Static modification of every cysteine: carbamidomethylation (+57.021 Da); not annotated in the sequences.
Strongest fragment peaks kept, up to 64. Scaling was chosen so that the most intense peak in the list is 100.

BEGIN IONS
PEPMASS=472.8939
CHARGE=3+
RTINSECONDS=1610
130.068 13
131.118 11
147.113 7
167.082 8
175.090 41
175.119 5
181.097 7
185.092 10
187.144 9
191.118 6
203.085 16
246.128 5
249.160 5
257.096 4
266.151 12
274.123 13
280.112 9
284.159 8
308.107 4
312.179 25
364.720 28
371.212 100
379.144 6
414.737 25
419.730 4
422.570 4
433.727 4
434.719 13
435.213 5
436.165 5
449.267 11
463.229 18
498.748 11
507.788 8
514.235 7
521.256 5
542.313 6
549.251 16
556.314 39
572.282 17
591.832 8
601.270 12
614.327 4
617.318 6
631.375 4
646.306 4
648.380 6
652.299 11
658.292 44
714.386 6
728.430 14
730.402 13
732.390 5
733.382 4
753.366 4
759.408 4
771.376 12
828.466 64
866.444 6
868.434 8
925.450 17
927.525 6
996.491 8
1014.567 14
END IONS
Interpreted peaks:
y_1	175.119
y_2	312.179
y_4	514.235
y_5	601.270
y_6	658.292
y_7	771.376
y_8	868.434
y_8²⁺	434.719
y_9	925.450
y_9²⁺	463.229
y_10	996.491
y_10²⁺	498.748
y_11²⁺	572.282
y_12²⁺	652.299
b_2	274.123
b_5	549.251
b_6	646.306
y_7-H2O	753.366
a_2	246.128
a_5	521.256
int(CFA)	379.144
int(CFAG)	436.165
Leading candidate: ICFAGPLGSSDHR
Confidence: 99%
PTMs: only the fixed ones; Mass error: -1.2 ppm; Explained intensity: 32%; Bond coverage: 11 of 12; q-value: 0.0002; Protein's organism: Ferrimicrobium acidiphilum; Precursor neutral mass: 1415.660 Da; Cleavage: one end was not made by the enzyme

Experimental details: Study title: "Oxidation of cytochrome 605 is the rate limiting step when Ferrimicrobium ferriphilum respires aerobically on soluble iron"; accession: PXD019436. The biological source of the sample is Ferrimicrobium acidiphilum DSM 19497. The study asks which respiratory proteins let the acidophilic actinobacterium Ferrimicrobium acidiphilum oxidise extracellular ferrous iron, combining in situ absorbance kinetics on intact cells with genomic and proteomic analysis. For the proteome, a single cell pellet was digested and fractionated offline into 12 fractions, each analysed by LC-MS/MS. The sample: strain: DSM 19497; material: cells. Enzyme: trypsin. Instrument = Orbitrap Fusion; fragmentation = HCD.